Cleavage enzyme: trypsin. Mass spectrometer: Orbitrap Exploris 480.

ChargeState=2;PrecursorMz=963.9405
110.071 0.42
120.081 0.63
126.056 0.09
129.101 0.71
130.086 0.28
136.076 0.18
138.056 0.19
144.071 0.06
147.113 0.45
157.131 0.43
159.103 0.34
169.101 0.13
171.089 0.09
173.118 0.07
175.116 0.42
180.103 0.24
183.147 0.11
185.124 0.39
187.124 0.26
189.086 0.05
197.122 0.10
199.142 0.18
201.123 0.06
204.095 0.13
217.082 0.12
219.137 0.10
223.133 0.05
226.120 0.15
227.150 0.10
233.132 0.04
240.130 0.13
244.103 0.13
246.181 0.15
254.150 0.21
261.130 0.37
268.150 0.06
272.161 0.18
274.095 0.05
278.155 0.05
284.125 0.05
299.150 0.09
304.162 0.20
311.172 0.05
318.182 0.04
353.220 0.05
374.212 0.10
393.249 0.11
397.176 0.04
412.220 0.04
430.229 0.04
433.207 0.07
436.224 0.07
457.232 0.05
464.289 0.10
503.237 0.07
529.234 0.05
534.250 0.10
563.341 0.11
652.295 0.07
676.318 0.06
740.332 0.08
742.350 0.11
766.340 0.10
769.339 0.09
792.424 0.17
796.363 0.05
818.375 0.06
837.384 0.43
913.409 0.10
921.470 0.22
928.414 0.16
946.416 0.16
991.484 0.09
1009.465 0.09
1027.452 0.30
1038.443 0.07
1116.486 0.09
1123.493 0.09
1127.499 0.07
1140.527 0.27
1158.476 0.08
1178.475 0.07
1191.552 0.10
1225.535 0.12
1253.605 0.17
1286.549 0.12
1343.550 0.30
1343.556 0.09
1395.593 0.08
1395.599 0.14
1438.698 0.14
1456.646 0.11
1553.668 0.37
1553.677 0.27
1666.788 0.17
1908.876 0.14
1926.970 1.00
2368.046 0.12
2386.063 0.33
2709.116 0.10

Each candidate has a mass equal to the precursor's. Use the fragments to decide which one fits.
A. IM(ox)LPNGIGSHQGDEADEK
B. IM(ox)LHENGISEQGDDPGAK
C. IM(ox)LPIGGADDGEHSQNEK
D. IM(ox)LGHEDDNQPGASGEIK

Candidate C. Series b and y, matched ions: 6 for A, 6 for B, 12 for C and 5 for D.

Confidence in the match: 99%
Interpreted peaks:
110.071 imm(H)
130.086 y(1)-NH3
147.113 y(1)
233.132 a(2)
261.130 b(2)
374.212 b(3)
742.350 y(6)
769.339 b(15)(2+)
928.414 y(8)
1158.476 y(10)
1286.549 y(12)
1343.550 y(13)
1456.646 y(14)
1553.677 y(15)
1666.788 y(16)